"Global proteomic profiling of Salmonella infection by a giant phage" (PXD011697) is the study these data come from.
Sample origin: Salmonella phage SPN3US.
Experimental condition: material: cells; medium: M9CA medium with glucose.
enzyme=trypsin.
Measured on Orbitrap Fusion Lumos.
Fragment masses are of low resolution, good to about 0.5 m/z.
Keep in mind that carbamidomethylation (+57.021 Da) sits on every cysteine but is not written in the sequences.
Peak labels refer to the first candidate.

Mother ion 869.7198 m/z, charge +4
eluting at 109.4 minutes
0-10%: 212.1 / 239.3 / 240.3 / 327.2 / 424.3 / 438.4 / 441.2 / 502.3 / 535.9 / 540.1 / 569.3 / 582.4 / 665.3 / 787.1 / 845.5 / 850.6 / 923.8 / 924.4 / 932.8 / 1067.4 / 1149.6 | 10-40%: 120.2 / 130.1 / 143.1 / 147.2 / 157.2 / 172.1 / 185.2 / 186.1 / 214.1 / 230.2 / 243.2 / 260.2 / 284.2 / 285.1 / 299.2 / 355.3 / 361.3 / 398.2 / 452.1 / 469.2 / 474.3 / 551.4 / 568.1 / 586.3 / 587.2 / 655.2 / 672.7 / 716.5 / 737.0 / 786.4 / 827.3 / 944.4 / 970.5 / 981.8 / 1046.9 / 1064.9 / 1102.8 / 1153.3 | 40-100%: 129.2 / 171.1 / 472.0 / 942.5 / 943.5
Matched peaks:
m/z 147.2: y1+
m/z 260.2: y2+
m/z 361.3: y3+
m/z 474.3: y4+
m/z 716.5: y6+
m/z 845.5: y7+
m/z 942.5: y8+
m/z 472.0: y8++
m/z 535.9: y9++
m/z 737.0: y13++
m/z 850.6: y15++
m/z 981.8: y17++
m/z 1102.8: y19++
m/z 1064.9: y28+++
m/z 171.1: b2+
m/z 284.2: b3+
m/z 355.3: b4+
m/z 469.2: b5+
m/z 129.2: y1-H2O+
m/z 243.2: y2-NH3+
m/z 143.1: a2+
m/z 327.2: a4+
m/z 586.3: y5-NH3+ or y10++
m/z 120.2: Imm-F
m/z 943.5: y8+ iso1
Best candidate: VAIANVLKEEGFIEDFKVEGDTKPELELTLK isolated at M+1 (prob. 0.85)
PTMs: none | Calculated monoisotopic mass: 3473.8545 Da | Intensity explained: 58% | Backbone bonds with an ion: 16 of 30 | Precursor neutral mass: 3474.850 Da (M+1 peak) | Order not fixed by the main ion series: V1-A2, V6-F12, I13-E14, D15-F16, K17-V18, E19-T22, L26-E27